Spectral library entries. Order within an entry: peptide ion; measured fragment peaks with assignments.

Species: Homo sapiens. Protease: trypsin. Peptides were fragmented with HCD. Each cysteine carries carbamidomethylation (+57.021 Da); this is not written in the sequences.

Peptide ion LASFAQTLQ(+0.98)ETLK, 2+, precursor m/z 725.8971
120.082 : 49.61 F immonium
129.103 : 12.38 y1-H2O
130.087 : 11.95 y1-NH3
144.082 : 9.09
147.114 : 19.95 y1
157.135 : 65.67 a2
159.077 : 10.60 internal AS
185.130 : 67.19 b2
187.145 : 10.65 internal TL-CO
189.103 : 8.34
191.119 : 8.85 internal FA-CO
200.104 : 12.05 internal AQ
207.114 : 100.00 internal SF-CO
213.088 : 8.14
215.140 : 9.60 internal TL
219.114 : 12.01 internal FA
235.109 : 48.71 internal SF
243.136 : 8.89 internal LQ(+0.98)
254.151 : 48.05 b3-H2O
259.094 : 7.28 internal Q(+0.98)E
259.182 : 8.80
260.141 : 9.21
260.199 : 12.96 y2
271.109 : 7.45
272.162 : 33.18 b3
280.167 : 10.96
287.177 : 13.75
288.136 : 73.88 internal ASF-H2O
306.146 : 37.79 internal ASF
326.173 : 7.93
342.132 : 12.83 internal Q(+0.98)ET-H2O
349.189 : 7.23
356.198 : 8.81
359.174 : 7.71
360.141 : 7.15 internal Q(+0.98)ET
361.247 : 39.40 y3
373.226 : 26.12
374.209 : 7.93
377.184 : 17.47 internal ASFA
391.238 : 9.50
401.221 : 17.96 b4-H2O
445.247 : 9.21
455.216 : 15.20
472.271 : 28.15
473.220 : 8.44
490.291 : 45.00 y4
538.255 : 8.31
556.265 : 8.05
601.324 : 16.64 y5-H2O
619.334 : 53.32 y5
667.299 : 8.83
669.351 : 7.68 y12++
732.419 : 55.71 y6
815.452 : 11.74 y7-H2O
833.467 : 99.66 y7
926.490 : 20.12
943.515 : 27.61 y8-H2O
944.502 : 75.00 y8-NH3
961.526 : 49.19 y8
997.527 : 14.75
1014.552 : 17.87 y9-H2O
1032.563 : 98.19 y9
1179.633 : 18.80 y10
1266.667 : 22.33 y11
Estimated probability: 99%